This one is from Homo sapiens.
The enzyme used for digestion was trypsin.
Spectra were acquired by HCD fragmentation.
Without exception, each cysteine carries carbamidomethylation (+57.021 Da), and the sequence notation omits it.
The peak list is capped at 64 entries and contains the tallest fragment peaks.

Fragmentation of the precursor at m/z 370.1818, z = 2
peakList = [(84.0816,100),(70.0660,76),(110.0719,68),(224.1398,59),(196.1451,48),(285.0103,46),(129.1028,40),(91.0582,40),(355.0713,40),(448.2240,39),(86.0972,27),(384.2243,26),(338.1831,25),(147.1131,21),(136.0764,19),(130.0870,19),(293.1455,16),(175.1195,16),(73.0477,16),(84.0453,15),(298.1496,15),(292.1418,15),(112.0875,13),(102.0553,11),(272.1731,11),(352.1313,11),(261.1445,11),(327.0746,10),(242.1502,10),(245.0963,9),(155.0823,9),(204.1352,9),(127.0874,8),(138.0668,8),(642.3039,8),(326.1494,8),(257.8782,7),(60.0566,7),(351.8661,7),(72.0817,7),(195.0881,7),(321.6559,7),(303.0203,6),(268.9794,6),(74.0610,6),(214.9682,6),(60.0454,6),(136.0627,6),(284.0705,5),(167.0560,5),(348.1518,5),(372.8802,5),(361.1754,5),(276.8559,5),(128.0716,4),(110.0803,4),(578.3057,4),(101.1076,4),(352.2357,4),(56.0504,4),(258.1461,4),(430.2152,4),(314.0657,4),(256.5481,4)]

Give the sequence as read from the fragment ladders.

With a charge of 2+, the precursor at m/z 370.1818 amounts to 738.349 Da as a neutral molecule.

With water plus a proton (19.018) as the starting point, the y ladder from the C-terminus reads:
y1 147.1131: +128.0953 = K
y2 204.1352: +57.0221 = G
y4 448.2240: +244.0888 = a mass that would fit D + E, or M(+15.99) + P
y6 642.3039: +194.0799 = a mass that would fit G + H
Taking the last y ion from MH+ leaves 97.05 = P

b ladder as read from the N-terminus, with a proton (1.007) as the base:
b2 155.0823: +154.0750 = a mass that would fit G + P
b3 292.1418: +137.0595 = H

Joining the ladders at b 155.0823 and y 642.3039: 57.02 = G

These steps get as far as PGH{244.0888}GK, leaving the gaps open.

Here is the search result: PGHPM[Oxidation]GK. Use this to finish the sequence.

244.0888: PM[Oxidation], 244.088 by calculation
Calculated mass 738.348 Da; observed 738.349 Da.

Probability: 98%
Fragment assignments:
| m/z | ion |
|---|---|
| 84.0816 | imm K-NH3 |
| 70.0660 | imm P |
| 110.0719 | imm H |
| 129.1028 | y1-H2O |
| 448.2240 | y4 |
| 384.2243 | y4-CH4SO |
| 338.1831 | precursor-CH4SO++ |
| 147.1131 | y1 |
| 130.0870 | y1-NH3 |
| 293.1455 | y5++ |
| 292.1418 | b3 |
| 261.1445 | y5-CH4SO++ |
| 155.0823 | b2 |
| 204.1352 | y2 |
| 127.0874 | a2 |
| 642.3039 | y6 |
| 321.6559 | y6++ |
| 361.1754 | precursor-H2O++ |
| 578.3057 | y6-CH4SO |
| 101.1076 | imm K |
| 430.2152 | y4-H2O |